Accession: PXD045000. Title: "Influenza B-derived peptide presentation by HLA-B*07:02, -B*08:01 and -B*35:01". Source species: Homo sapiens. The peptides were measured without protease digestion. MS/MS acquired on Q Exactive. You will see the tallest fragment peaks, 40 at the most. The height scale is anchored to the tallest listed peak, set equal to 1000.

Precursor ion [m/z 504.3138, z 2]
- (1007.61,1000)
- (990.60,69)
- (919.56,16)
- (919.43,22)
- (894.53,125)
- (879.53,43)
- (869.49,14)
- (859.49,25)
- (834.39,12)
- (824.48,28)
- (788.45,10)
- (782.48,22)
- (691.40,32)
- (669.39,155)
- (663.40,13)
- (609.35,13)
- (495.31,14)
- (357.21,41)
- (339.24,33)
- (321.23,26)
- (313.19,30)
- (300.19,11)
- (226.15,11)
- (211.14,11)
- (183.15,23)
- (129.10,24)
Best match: KPIPSKPQL
Match confidence: near certain, 99%
Modifications: none | Theoretical neutral mass: 1006.6175 Da | Mass error: -4.4 ppm | Matched intensity: 21% | Backbone bonds with an ion: 4 of 8 | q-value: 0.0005 | From protein: Msx2-interacting protein (SPEN, Q96T58) | Organism: Homo sapiens | Precursor neutral mass: 1006.613 Da | Residues the ladder does not order: P4-K6, P7-L9
Ions assigned: b2 226.15, int(PSK) 313.19, b3-18 321.23, b3 339.24, y3 357.21, prec-18(2+) 495.31, y6 669.39, y7 782.48, y8 879.53